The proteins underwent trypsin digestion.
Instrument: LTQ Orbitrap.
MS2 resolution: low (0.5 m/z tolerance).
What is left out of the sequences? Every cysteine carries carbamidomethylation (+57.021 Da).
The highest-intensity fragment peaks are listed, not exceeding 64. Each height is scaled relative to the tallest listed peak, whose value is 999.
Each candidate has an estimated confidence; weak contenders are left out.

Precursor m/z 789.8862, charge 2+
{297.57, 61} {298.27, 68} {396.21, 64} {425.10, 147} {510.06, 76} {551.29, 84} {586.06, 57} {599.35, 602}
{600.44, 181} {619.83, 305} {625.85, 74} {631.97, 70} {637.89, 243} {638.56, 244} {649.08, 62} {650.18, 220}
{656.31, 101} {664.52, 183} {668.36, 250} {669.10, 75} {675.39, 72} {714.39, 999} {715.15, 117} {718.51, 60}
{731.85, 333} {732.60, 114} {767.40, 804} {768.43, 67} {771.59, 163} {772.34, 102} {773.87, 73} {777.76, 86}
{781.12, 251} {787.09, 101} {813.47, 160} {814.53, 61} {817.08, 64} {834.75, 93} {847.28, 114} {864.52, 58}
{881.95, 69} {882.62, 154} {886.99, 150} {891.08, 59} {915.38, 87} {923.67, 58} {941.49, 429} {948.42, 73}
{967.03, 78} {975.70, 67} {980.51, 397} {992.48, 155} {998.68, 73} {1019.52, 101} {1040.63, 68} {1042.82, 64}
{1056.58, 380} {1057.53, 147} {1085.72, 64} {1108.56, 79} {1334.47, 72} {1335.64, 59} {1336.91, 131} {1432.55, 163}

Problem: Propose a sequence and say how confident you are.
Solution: LES(ph)LDQVDPELLK (confidence 0.99)

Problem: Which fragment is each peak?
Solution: 425.10 b4-H3PO4; 599.35 y5; 600.44 y5 isotope; 619.83 y11-H3PO4++; 668.36 b6-H3PO4; 669.10 y11++; 714.39 y6; 767.40 b7-H3PO4; 768.43 b7-H3PO4 isotope; 781.12 precursor-H2O++; 813.47 y7; 814.53 y7 isotope; 847.28 b7-H2O; 923.67 y8-H2O; 941.49 y8; 980.51 b8; 1056.58 y9; 1057.53 y9 isotope; 1108.56 b10-H3PO4; 1432.55 b12